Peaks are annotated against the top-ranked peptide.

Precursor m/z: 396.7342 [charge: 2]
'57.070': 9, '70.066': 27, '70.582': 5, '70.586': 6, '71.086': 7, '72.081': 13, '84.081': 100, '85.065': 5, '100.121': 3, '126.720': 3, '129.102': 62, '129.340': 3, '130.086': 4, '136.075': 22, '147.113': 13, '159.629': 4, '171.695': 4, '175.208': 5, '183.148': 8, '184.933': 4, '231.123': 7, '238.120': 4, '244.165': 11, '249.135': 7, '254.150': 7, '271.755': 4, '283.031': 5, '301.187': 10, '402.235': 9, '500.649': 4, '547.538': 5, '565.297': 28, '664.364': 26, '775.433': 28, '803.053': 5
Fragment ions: {"70.066": "immonium P", "72.081": "immonium V", "84.081": "immonium K-NH3", "129.102": "y1-H2O", "130.086": "y1-NH3", "136.075": "immonium Y", "147.113": "y1", "244.165": "y2", "301.187": "y3", "402.235": "y4", "565.297": "y5", "664.364": "y6"}
Sequences that fit:
1) KVYTGPK	very high, 99%
Mods: none; Chemical formula: C37H61N9O10; Theoretical neutral mass: 791.4541 Da; Precursor error: -0.4 ppm; Explained intensity: 70%; Bonds covered: 6 of 6; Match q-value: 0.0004; Observed mass: 791.454 Da; Order not shown by the fragments: none

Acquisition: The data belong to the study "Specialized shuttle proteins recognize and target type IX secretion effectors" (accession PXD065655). Sample organism: Flavobacterium johnsoniae. Cells cross-linked with DSSO, lysed in DDM, anti-GFP agarose pull-down, short SDS-PAGE stacking, in-gel trypsin digest; nanoLC C18 50 cm, Q Exactive Plus, data-dependent top-10 HCD, label-free quantification. Sample conditions: strain: CJ1827 (streptomycin-resistant derivative of ATCC 17061); material: cell lysate; medium: Casitone Yeast Extract (CYE); extract: anti-GFP co-immunoprecipitation after DSSO cross-linking. The enzyme used for digestion was trypsin. Spectra from Q Exactive Plus. Where isotope peaks gave a fragment's charge, it was converted to its singly charged m/z.